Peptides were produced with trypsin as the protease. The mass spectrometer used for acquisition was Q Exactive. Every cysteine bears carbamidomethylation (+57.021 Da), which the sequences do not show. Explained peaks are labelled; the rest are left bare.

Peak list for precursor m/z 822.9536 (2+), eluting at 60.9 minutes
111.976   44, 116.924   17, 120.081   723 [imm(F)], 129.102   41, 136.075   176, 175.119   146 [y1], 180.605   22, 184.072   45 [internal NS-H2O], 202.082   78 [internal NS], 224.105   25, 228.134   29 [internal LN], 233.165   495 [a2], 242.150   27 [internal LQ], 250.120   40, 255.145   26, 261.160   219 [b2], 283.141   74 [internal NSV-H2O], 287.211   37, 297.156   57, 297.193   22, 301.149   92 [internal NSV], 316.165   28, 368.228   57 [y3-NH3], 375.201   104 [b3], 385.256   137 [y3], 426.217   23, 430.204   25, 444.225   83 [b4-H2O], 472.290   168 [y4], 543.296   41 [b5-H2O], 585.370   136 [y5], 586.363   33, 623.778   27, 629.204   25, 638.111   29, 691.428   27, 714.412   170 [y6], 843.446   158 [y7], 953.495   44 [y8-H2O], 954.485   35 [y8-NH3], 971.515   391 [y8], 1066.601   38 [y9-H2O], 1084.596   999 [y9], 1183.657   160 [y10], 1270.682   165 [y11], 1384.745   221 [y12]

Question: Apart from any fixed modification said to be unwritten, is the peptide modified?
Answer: No.

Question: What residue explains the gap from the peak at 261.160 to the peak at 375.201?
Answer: The residue mass of asparagine (N) is 114.043, which matches the gap of 114.041.

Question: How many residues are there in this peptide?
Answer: 14 residues.

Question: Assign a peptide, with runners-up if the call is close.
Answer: FLNSVLQEELSPIR [very high, 99%]

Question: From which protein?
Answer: Tryptophan--tRNA ligase (TPE_2235, S6A8Z9, Treponema pedis), residues 294 to 307.

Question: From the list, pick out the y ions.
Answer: y1, y3, y4, y5, y6, y7, y8, y9, y10, y11 and y12.